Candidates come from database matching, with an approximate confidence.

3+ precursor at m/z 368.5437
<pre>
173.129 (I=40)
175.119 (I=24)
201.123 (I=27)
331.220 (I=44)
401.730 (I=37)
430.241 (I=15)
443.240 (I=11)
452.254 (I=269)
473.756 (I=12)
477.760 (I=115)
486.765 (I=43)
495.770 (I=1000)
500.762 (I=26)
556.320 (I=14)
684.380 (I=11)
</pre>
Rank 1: ISTTQIERR (confidence 99%)
Formula: C45H82N16O16
Stretches of unproven order: T4-E7
Identified fragments:
ion	m/z
y1	175.12
y2	331.22
y6++	401.73
y7++	452.25
y8++	495.77
b2	201.12
y3-NH3	443.24
y4-NH3	556.32
y5-NH3	684.38
y8-H2O++	486.77
a2	173.13

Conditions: Conditions of this sample: run type: standard. Precursors were fragmented using HCD. Origin: chemical peptide synthesis.